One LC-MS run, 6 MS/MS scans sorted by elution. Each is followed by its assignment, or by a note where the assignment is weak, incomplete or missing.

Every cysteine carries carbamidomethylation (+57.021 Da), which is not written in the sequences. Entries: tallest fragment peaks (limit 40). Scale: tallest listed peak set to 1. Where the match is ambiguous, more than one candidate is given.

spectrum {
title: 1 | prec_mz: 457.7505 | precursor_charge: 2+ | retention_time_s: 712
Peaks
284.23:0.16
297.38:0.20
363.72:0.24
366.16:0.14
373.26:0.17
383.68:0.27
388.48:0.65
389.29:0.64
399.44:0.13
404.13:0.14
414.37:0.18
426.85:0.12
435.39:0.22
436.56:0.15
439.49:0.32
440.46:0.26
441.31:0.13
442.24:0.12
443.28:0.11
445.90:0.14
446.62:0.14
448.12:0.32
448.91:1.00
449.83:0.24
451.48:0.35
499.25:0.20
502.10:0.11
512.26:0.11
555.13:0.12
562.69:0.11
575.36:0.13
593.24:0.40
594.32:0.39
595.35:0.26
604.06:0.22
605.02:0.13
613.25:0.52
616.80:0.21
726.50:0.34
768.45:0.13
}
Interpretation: STITEHVK
P(correct): 95%
Modifications: none
Precursor mass error: -0.5 ppm
From protein: Ribonuclease M5 (rnmV, A0A0H3K6D8)
Protein's organism: Staphylococcus aureus
Neutral mass: 913.486 Da
Stretches of unproven order: E5-V7
Peaks accounted for:
- y4, 512.26
- y5, 613.25
- y6, 726.50
- y7 2+, 414.37
- b7, 768.45
- b3-H2O, 284.23
- precursor-H2O 2+, 448.91

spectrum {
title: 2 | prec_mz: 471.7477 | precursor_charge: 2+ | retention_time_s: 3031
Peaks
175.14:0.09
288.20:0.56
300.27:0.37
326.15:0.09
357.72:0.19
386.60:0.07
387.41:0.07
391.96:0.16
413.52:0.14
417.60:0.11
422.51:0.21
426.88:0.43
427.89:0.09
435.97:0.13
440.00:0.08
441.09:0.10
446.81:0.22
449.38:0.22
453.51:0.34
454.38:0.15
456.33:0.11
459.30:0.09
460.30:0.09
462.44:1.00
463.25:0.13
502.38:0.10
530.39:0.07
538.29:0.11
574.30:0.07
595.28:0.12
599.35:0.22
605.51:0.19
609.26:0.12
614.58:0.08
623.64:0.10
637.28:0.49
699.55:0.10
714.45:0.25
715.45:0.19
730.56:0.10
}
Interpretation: EVDPDVLR
P(correct): 95%
Modifications: none
Precursor mass error: -1.0 ppm
From protein: Cysteine--tRNA ligase (cysS, A6QEI2)
Protein's organism: Staphylococcus aureus
Neutral mass: 941.481 Da
Stretches of unproven order: E1-V2
Peaks accounted for:
- y1, 175.14
- y2, 288.20
- y3, 387.41
- y4, 502.38
- y5, 599.35
- y5 2+, 300.27
- y6, 714.45
- y6 2+, 357.72
- b4, 441.09
- b3-H2O, 326.15
- b5-H2O, 538.29
- b6-H2O, 637.28
- precursor-H2O 2+, 462.44

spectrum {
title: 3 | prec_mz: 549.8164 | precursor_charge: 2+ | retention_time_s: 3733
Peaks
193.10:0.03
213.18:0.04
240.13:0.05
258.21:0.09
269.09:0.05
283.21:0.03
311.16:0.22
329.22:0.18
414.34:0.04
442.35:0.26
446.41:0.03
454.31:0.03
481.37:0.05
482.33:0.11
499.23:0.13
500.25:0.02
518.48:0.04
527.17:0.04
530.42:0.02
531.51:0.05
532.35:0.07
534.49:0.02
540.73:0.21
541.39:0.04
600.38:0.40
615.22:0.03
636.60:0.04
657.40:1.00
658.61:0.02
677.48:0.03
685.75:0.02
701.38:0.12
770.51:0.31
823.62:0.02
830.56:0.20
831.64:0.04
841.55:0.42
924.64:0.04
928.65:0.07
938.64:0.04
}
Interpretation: EQAIQLIQR
P(correct): 65%
Neutral mass: 1097.618 Da
Peaks accounted for:
- y5, 657.40
- y6, 770.51
- y7, 841.55
- b2, 258.21
- b3, 329.22
- b4, 442.35
- b8, 924.64
- y7-H2O, 823.62
- b2-H2O, 240.13
- b3-H2O, 311.16
- a4, 414.34
- precursor-H2O 2+, 540.73

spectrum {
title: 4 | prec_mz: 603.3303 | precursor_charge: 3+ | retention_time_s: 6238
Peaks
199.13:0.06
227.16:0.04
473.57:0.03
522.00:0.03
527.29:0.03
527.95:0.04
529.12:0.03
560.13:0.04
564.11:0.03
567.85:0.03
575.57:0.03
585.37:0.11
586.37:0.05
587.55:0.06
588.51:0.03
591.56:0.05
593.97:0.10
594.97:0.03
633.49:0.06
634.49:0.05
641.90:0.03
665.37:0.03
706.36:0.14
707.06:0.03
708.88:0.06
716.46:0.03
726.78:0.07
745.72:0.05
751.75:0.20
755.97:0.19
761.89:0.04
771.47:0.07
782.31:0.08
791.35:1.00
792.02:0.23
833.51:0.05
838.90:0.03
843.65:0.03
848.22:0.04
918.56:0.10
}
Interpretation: LIAVEILNTDLEEAHK
P(correct): 98%
Modifications: none
Precursor mass error: -2.0 ppm
From protein: Glycosyl transferase group 2 family protein (NWMN_0192, A0A0H3KA99)
Protein's organism: Staphylococcus aureus
Neutral mass: 1806.969 Da
Stretches of unproven order: L7-K16
Peaks accounted for:
- y10 2+, 585.37
- y11 2+, 641.90
- y12 2+, 706.36
- y13 2+, 755.97
- y14 2+, 791.35
- y15 2+, 848.22
- b2, 227.16
- y14-H2O 2+, 782.31

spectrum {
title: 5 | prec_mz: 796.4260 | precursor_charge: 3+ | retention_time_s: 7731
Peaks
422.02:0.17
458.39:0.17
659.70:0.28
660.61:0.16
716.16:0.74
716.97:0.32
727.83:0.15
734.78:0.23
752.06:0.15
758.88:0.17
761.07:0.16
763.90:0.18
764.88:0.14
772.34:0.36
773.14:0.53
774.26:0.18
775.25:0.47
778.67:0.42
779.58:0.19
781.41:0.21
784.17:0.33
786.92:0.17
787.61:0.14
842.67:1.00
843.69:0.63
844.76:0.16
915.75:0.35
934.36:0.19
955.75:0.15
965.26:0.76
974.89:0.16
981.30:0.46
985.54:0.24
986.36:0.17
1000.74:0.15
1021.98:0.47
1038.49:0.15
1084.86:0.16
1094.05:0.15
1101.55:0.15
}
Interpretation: ISHYKVDEEMSIIFIAHNIK
P(correct): 25%
Neutral mass: 2386.256 Da
Peaks accounted for:
- y7, 842.67
- y8, 955.75
- y13 2+, 773.14
- y18 2+, 1094.05
- y19 3+, 758.88
- b9, 1101.55
- y7 2+ or b7 2+, 422.02
- y7 M+1, 843.69

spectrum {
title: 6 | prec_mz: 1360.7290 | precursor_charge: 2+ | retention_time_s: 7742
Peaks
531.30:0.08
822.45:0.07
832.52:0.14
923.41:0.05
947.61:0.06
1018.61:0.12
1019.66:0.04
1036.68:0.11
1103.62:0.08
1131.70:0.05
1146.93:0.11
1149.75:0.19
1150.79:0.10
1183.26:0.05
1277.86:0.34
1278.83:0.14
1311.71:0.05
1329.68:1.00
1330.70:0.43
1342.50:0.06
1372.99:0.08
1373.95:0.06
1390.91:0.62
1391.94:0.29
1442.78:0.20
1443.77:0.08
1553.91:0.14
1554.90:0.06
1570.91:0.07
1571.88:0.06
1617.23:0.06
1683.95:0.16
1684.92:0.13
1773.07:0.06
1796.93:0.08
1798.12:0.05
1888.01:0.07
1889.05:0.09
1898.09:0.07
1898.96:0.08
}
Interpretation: no confident match
Neutral mass: 2719.443 Da

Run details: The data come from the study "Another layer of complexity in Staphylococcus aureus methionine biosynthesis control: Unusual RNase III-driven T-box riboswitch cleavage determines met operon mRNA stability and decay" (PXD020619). Organism(s): Staphylococcus aureus subsp. aureus str. Newman. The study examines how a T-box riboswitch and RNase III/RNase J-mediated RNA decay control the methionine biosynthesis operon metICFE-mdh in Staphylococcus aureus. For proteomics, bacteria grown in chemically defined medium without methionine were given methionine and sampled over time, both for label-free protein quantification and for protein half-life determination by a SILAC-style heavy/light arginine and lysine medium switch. Sample details: strain: Newman; material: cells; medium: chemically defined medium without methionine; treatment: methionine addition after methionine deprivation; dose: 10 mM methionine; time: 60 min after methionine addition; method: Orbitrap Elite, label-free. Digested with trypsin. Dissociation method: CID. The fragment scans are low resolution (about ±0.5 m/z).